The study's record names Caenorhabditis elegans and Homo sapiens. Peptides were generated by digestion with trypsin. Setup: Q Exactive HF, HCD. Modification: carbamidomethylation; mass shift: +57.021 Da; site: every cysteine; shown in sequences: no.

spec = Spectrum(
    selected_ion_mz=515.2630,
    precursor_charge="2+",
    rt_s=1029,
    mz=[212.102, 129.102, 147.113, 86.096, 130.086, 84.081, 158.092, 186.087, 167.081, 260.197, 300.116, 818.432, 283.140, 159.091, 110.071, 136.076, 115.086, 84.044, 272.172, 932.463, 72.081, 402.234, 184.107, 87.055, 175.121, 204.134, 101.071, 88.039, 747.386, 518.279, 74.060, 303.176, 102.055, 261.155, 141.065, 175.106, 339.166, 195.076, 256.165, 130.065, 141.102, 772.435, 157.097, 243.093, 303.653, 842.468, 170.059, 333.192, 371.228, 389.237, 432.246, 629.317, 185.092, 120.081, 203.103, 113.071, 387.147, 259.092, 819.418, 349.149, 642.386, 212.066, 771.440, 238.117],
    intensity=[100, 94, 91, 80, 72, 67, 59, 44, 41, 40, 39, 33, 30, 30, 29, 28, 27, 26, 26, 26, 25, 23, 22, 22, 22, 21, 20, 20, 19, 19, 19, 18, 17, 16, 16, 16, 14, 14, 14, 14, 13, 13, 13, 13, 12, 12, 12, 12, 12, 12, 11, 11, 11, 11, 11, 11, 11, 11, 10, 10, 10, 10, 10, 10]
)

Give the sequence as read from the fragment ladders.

At charge 2+, a precursor m/z of 515.2630 gives a neutral mass of 1028.511 Da.

y series, read from the C-terminus, starting from water plus a proton (19.018):
y1 147.113: +128.095 = K
y2 260.197: +113.084 = L/I
y3 389.237: +129.040 = E
y4 518.279: +129.042 = E
y6 747.386: +229.107 = a mass that would fit Q + T
y7 818.432: +71.046 = A
y8 932.463: +114.031 = N
The whole peptide (MH+) lies 97.06 above the last y ion, matching P

Reading from the N-terminal end, the b series starts at a proton (1.007):
b2 212.102: +211.095 = a mass that would fit N + P
b3 283.140: +71.038 = A

Reading, N- to C-terminus: PNA[gap 229.107]EELK (unresolved stretches are given as masses). Read L as L or I.

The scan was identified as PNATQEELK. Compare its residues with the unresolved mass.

TQ weighs 229.106, for the gap of 229.107.
Peptide mass: 1028.514 Da (calculated).

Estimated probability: 99%
Fragment matches: 74.060 = imm. T; 84.044 = imm. E-H2O; 84.081 = imm. K-NH3; 86.096 = imm. L/I; 87.055 = imm. N; 101.071 = imm. Q; 102.055 = imm. E; 129.102 = y1-H2O; 130.086 = y1-NH3; 147.113 = y1; 184.107 = a2; 195.076 = b2-NH3; 212.102 = b2; 260.197 = y2; 283.140 = b3; 371.228 = y3-H2O; 387.147 = QEE internal; 389.237 = y3; 518.279 = y4; 629.317 = y5-NH3; 747.386 = y6; 818.432 = y7; 932.463 = y8